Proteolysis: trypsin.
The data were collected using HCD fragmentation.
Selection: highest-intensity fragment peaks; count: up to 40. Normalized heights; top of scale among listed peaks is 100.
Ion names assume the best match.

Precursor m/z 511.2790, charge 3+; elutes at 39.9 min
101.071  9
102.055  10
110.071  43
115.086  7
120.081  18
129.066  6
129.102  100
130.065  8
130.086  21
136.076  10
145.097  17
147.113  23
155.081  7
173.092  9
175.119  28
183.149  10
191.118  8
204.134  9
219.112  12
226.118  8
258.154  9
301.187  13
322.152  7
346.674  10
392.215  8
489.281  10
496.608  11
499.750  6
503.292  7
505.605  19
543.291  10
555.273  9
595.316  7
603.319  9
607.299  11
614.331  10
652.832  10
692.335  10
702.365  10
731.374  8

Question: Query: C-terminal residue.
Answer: Lysine, symbol K.

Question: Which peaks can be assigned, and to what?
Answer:
147.113,y1 +K
204.134,y2 +G
392.215,y4 +ST
555.273,y5 +Y
692.335,y6 +H
346.674,y6++
595.316,y11++
652.832,y12++ +D
702.365,y13++ +V
489.281,b9++
614.331,b11++ +YS
129.102,y1-H2O
130.086,y1-NH3
505.605,parent-NH3+++
110.071,H immonium
136.076,Y immonium

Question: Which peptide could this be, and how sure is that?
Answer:
1. KVDKLNAAHYSTGK [99%]

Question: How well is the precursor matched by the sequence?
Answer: The calculated m/z is 511.2791, so the error is -0.2 ppm.